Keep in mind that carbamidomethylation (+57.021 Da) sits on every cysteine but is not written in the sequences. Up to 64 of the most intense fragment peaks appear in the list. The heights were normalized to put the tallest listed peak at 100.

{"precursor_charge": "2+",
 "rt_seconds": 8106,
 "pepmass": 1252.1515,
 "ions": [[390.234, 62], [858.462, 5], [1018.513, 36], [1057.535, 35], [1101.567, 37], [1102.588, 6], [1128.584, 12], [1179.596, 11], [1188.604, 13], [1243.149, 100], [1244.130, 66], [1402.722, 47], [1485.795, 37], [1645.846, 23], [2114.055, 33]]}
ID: VLASASTLDKDLRDGATGNIDAATK (confidence 60%)
Ions assigned:
| m/z | ion |
|---|---|
| 1243.149 | precursor-H2O(2+) |
| 390.234 | y4 |
| 1402.722 | y14 |
| 1485.795 | b14 |
| 1101.567 | b11 |
| 1018.513 | y11 |
| 1057.535 | b21(2+) |
| 2114.055 | b21 |
| 1645.846 | y16 |
| 1128.584 | b23(2+) |
| 858.462 | b9 |

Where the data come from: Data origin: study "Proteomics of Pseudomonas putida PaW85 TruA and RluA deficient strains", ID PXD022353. The sample is from Pseudomonas putida KT2440. The sample: strain: PaW85 (KT2440 isogenic); material: whole cells; genotype: rluA deletion; medium: M9 glucose + casamino acids; time: mid-log phase. The protease used was trypsin. MS instrument: LTQ Orbitrap XL.